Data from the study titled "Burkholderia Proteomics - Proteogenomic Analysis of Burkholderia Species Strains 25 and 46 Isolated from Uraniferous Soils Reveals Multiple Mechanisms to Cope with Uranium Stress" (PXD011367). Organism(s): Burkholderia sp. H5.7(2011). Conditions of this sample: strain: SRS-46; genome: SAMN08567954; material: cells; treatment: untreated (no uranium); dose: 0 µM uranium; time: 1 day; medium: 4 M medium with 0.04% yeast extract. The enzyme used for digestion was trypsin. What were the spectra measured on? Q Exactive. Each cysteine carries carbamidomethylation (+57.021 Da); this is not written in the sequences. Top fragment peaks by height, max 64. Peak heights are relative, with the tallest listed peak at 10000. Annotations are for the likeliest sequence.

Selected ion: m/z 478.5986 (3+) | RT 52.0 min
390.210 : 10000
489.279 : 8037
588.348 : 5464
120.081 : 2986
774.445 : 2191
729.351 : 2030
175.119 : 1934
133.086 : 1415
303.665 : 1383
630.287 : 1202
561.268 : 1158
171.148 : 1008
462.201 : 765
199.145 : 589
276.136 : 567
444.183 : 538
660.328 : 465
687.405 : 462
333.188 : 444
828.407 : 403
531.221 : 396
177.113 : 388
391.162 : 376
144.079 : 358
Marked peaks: Imm-F at 120.081, int VV-CO at 171.148, y1 at 175.119, int VV at 199.145, b3 at 276.136, y3 at 333.188, y4 at 390.210, int GFAD at 391.162, b5 at 462.201, y5 at 489.279, b6 at 561.268, y6 at 588.348, b8-H2O at 729.351, y8 at 774.445
Candidate: AGFADVVSVVVGSAR
Estimated probability: 99%
Competing matches: none
PTMs: none
Elemental formula: C63H104N18O20
Mass error: +4.6 ppm
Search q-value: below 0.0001
Precursor neutral mass: 1432.774 Da
Order taken from the database: A1-F3, A4-D5, S8-V9, S13-A14